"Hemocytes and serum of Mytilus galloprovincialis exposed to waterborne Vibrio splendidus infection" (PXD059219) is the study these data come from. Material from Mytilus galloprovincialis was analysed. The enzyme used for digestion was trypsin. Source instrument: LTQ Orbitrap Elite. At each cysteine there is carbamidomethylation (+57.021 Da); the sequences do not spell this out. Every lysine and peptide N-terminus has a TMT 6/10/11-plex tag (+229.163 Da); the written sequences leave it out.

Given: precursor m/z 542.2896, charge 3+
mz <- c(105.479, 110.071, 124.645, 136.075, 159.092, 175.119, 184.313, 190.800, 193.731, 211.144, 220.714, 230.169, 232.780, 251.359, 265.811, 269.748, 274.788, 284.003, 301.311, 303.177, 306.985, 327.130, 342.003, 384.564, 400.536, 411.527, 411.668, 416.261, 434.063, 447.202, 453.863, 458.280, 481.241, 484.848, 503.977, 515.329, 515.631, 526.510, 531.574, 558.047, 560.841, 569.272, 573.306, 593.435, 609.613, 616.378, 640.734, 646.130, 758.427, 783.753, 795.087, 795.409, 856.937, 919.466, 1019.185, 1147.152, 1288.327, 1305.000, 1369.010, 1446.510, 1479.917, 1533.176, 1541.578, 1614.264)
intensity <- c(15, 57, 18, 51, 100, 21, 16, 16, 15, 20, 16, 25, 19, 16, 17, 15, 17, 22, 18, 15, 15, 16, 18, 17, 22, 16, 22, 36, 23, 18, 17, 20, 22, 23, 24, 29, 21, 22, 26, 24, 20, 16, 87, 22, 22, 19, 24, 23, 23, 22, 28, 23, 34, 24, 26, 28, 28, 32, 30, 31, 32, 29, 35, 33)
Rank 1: IDDYSWTVIQR
Estimated confidence: 0.90
Bonds covered: 7 of 10; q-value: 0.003; From protein: Fibrinogen C-terminal domain-containing protein (MGAL_10B091120, A0A8B6EE88); Protein positions: 64-74
Assignments: imm(W) (159.092), b_3 (573.306), imm(Y) (136.075), y_3 (416.261), y_4 (515.329), cleaved tag (230.169), y_1 (175.119), b_2 (458.280), y_5 (616.378), y_2 (303.177)